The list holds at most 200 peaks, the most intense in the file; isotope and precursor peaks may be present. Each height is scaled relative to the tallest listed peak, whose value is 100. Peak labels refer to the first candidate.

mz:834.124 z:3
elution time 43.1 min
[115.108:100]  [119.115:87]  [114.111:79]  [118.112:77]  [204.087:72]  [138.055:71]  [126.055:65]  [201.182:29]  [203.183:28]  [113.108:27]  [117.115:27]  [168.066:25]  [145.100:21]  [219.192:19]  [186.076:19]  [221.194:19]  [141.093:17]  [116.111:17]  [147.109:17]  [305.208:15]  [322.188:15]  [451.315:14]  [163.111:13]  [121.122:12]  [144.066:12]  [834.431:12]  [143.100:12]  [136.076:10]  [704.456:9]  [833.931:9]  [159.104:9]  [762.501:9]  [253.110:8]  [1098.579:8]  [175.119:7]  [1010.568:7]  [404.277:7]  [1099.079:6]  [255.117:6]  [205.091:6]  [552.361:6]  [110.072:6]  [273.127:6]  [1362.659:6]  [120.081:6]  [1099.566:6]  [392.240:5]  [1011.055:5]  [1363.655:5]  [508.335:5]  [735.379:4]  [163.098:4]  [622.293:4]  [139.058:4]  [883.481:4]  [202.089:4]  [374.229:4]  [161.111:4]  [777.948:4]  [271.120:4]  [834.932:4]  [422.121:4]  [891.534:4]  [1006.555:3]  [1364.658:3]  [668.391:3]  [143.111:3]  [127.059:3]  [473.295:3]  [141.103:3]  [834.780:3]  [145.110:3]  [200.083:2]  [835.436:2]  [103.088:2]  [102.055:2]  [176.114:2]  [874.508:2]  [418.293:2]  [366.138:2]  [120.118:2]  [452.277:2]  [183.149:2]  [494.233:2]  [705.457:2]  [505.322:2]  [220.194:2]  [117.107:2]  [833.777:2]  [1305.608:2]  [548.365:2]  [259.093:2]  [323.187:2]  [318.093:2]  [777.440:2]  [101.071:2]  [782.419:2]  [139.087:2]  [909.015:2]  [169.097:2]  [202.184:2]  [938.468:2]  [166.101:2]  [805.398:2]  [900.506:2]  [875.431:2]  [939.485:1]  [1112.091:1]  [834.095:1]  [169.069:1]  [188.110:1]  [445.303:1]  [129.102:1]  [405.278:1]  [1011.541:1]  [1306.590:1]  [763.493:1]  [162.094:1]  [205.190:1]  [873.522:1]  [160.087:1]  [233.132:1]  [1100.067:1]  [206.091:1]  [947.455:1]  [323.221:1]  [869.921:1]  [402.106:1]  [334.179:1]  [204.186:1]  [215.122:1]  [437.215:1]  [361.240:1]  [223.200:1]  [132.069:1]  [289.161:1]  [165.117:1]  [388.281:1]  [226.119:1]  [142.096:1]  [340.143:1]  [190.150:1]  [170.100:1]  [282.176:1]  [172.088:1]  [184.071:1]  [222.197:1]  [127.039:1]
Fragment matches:
y1 451.315
y2 552.361
y4 762.501
y5 891.534
y6 1006.555
y8^2+ 777.440
y10^2+ 883.481
b2 473.295
b3 622.293
b4 735.379
b6 947.455
b9^2+ 805.398
b10^2+ 869.921
y5-18 873.522
y5-17 874.508
a2 445.303
imm(E) 102.055
intact tag 305.208
reporter ion 113.108
reporter ion 114.111
reporter ion 115.108
reporter ion 116.111
reporter ion 117.107
reporter ion 117.115
reporter ion 118.112
reporter ion 119.115
reporter ion 120.118
reporter ion 121.122
Match: [+304.2054]-PAC[+45.9877]LPDK[+304.2054]DDEPITK[+304.2054]
Confidence: probable, 90%
Modifications: an iTRAQ 8-plex tag on the N-terminus, methylthio (MMTS) blocking on C3, an iTRAQ 8-plex tag on K7 and an iTRAQ 8-plex tag on K14; Elemental formula: C88[13C]21H182N25[15N]3O33S2; Monoisotopic mass: 2499.3481 Da; Bonds covered: 9 of 13; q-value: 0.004; Protein: Transmembrane protease serine 9 (Tmprss9, A0A0V0Y9R9); Protein positions: 162-175; Measured neutral mass: 2499.350 Da

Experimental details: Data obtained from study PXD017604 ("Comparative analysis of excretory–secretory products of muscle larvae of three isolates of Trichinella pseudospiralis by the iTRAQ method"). Organism of origin: Trichinella pseudospiralis. Conditions of this sample: material: excretory-secretory products of muscle larvae; time: muscle larva stage; isolates mixed: USA, Australia, Russia (2 channels each). enzyme=trypsin. Spectrometer: Q Exactive.